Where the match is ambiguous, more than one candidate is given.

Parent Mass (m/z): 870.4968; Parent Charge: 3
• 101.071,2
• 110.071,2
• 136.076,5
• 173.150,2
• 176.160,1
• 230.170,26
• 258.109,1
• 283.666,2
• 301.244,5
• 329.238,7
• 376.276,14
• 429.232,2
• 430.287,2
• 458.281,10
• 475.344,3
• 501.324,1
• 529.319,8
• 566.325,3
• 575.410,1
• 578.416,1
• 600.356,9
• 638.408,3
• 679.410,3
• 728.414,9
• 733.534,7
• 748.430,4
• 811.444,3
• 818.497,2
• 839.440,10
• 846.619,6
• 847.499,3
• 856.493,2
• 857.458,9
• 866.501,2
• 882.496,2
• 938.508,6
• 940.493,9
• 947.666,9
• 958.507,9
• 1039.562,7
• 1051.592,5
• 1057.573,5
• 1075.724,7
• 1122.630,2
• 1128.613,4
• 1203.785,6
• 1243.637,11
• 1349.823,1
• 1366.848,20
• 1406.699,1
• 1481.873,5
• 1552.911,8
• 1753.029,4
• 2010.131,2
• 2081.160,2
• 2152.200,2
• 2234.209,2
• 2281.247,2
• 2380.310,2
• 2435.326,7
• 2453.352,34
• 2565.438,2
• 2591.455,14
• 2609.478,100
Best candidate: [TMT6plex]-VEAAQETVADYQQTIK[TMT6plex]K[TMT6plex], confident
PTMs: a TMT 6/10/11-plex tag on the N-terminus, a TMT 6/10/11-plex tag on K16 and a TMT 6/10/11-plex tag on K17
Formula: C107[13C]12H196N25[15N]3O36
Precursor error: +0.2 ppm
Intensity explained: 75%
From protein: Dynactin subunit 1 (DCTN1, Q14203)
Location: 503-519
Organism: Homo sapiens
Observed mass: 2608.469 Da
Residues the ladder does not order: none
Fragment matches: [(101.071, "imm Q"), (136.076, "imm Y"), (230.170, "tag ion"), (258.109, "internal-QE"), (301.244, "a1"), (329.238, "b1"), (376.276, "y1"), (430.287, "a2"), (458.281, "b2"), (501.324, "a3"), (529.319, "b3"), (600.356, "b4"), (728.414, "b5"), (733.534, "y2"), (839.440, "b6-H2O"), (846.619, "y3"), (857.458, "b6"), (940.493, "b7-H2O"), (947.666, "y4"), (958.507, "b7"), (1039.562, "b8-H2O"), (1057.573, "b8"), (1075.724, "y5"), (1128.613, "b9"), (1203.785, "y6"), (1243.637, "b10"), (1349.823, "y7-NH3"), (1366.848, "y7"), (1406.699, "b11"), (1481.873, "y8"), (1552.911, "y9"), (1753.029, "y11"), (2010.131, "y13"), (2081.160, "y14"), (2152.200, "y15"), (2234.209, "b16"), (2281.247, "y16"), (2609.478, "p")]

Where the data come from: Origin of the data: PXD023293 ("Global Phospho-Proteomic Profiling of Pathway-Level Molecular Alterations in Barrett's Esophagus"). Taxonomy: Homo sapiens. Experimental condition: material: esophageal biopsy; multiplexed: Barrett's esophagus, paired adjacent normal and non-Barrett's control biopsies. Peptides were generated by digestion with trypsin. Data acquired on Q Exactive HF-X. Multiply charged fragments may be listed at their singly charged m/z, since the data were charge-deconvoluted.